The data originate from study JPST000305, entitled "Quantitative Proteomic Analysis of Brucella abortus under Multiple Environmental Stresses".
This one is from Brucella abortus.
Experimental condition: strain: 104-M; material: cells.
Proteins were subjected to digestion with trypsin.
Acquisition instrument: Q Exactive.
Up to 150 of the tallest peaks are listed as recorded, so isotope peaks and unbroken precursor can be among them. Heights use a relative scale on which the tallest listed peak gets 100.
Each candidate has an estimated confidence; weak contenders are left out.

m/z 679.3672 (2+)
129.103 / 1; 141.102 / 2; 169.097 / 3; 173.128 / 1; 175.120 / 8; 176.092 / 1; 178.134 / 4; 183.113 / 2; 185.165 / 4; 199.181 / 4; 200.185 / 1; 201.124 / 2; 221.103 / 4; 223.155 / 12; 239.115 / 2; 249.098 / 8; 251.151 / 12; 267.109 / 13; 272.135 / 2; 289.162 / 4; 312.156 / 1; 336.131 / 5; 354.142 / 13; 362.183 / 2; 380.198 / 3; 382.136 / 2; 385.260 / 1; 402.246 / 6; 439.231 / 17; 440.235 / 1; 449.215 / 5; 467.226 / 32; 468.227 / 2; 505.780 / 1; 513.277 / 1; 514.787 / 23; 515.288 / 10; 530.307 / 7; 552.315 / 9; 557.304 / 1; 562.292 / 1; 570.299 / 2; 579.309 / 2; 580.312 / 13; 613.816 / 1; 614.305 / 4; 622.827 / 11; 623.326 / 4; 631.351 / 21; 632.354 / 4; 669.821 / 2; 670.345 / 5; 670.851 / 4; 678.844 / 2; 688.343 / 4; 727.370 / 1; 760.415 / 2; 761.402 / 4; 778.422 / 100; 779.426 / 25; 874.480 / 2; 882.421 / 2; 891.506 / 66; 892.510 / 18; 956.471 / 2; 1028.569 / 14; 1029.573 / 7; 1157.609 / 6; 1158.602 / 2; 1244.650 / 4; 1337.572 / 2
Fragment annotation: 778.422: y6; 891.506: y7; 467.226: b4; 779.426: y6+i; 514.787: y8^2; 631.351: y5; 892.510: y7+i; 439.231: a4; 1028.569: y8; 354.142: int SEH; 580.312: b5; 267.109: int EH; 223.155: int HI-CO; 251.151: int HI; 622.827: y10^2; 515.288: y8^2+i; 552.315: a5; 175.120: y1; 249.098: int EH-H2O; 530.307: y4; 1029.573: y8+i; 402.246: y3; 1157.609: y9; 336.131: int SEH-H2O; 449.215: b4-H2O; 614.305: y10-NH3^2; 289.162: y2; 1244.650: y10; 632.354: y5+i; 761.402: y6-NH3; 623.326: y10^2+i; 201.124: b2; 468.227: b4+i; 874.480: y7-NH3; 239.115: int EH-CO; 272.135: y2-NH3; 579.309: y9^2; 183.113: b2-H2O; 760.415: y6-H2O; 570.299: y9-H2O^2; 562.292: b5-H2O; 513.277: y4-NH3; 312.156: b3-H2O; 505.780: y8-H2O^2; 440.235: a4+i; 173.128: a2; 727.370: b6; 613.816: y10-H2O^2
Call: ISEHIFTQLNR, 0.99
PTMs: none
Calculated monoisotopic mass: 1356.7150 Da
Error: +3.6 ppm
Bond coverage: 10 of 10
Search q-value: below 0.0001
Source protein: Phosphoribosylaminoimidazole-succinocarboxamide synthase (purC, Q57DR3)
Protein positions: 53-63
Taxon: Brucella abortus
Precursor neutral mass: 1356.720 Da